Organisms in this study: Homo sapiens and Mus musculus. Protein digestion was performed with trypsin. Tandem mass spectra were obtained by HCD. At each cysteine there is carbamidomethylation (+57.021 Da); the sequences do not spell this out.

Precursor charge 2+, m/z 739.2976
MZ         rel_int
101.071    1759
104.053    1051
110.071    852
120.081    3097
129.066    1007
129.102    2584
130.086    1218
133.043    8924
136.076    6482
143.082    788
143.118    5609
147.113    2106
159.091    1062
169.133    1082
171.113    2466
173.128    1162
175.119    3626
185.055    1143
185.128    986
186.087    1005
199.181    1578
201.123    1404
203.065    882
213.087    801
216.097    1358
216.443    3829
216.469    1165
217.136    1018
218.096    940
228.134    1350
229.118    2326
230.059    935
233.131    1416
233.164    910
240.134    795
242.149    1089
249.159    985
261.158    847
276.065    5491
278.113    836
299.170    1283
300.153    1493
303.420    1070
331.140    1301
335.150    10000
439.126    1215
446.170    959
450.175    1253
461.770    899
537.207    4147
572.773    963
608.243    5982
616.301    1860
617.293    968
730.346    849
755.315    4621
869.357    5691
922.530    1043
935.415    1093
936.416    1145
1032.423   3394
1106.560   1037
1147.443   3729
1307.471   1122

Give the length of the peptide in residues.
Its length is 12 residues.

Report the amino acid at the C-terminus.
R = arginine.

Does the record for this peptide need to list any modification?
The answer is no.

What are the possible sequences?
GLCDYNFASDCR - 99%

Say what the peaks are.
120.081 -> immonium F | 133.043 -> immonium C(cam) | 136.076 -> immonium Y | 143.118 -> a2 | 171.113 -> b2 | 175.119 -> y1 | 185.055 -> internal SD-H2O | 203.065 -> internal SD | 276.065 -> internal CD | 278.113 -> internal YN | 331.140 -> b3 | 335.150 -> y2 | 439.126 -> internal CDY | 446.170 -> b4 | 450.175 -> y3 | 537.207 -> y4 | 608.243 -> y5 | 755.315 -> y6 | 869.357 -> y7 | 1032.423 -> y8 | 1147.443 -> y9 | 1307.471 -> y10

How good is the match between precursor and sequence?
m/z (calc) = 739.2954; error = +3.0 ppm.

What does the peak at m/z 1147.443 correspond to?
At m/z 1147.443: y9, corresponding to the last 9 residues (DYNFASDCR), charge 1+.